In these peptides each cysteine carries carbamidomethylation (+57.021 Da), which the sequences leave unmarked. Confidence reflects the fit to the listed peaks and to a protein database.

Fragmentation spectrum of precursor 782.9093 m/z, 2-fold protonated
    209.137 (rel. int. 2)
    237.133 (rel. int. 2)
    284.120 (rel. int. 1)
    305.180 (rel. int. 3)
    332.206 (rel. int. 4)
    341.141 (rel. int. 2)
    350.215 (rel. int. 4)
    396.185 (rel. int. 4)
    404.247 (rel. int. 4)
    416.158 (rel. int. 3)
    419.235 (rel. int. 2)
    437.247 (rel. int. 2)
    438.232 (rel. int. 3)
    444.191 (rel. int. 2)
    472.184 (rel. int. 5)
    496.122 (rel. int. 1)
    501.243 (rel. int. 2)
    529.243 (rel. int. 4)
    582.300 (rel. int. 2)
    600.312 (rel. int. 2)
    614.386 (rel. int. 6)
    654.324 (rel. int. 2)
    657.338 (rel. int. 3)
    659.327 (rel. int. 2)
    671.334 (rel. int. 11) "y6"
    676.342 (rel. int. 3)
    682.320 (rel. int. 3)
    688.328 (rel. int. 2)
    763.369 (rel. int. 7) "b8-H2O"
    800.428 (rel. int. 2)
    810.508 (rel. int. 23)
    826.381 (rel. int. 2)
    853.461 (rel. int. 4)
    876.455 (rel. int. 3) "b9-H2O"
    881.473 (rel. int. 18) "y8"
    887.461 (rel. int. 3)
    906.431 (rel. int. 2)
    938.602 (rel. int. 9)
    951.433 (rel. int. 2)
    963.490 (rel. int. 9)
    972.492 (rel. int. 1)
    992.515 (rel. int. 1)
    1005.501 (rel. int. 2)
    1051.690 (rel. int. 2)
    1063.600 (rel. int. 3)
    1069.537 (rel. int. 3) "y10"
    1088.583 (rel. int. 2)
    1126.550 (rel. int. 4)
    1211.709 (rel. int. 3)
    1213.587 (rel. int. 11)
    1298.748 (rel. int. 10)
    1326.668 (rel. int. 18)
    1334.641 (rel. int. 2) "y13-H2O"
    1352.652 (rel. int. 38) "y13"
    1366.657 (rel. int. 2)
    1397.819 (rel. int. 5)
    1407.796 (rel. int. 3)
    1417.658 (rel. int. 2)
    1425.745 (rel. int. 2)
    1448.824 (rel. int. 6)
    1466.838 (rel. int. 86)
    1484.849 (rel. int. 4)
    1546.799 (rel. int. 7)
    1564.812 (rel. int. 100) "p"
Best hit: IVPGEGMPLPENPSK
Probability correct: 90%
PTMs: none
Precursor error: +4.7 ppm
Species: Mus musculus
Stretches of unproven order: I1-V2, P3-E5, G6-M7, P8-L9, P10-K15

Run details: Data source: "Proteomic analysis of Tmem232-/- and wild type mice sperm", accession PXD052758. The sample was obtained from Mus musculus. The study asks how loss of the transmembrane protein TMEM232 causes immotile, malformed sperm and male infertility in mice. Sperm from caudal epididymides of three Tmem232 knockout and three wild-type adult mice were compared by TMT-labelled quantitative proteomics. The sample: material: sperm from caudal epididymis; time: 8 weeks old; multiplexed genotypes: Tmem232 knockout and wild type. Proteolysis: trypsin. The mass spectrometer used for acquisition was timsTOF Pro. Charge deconvolution was applied to those fragments whose charge was readable.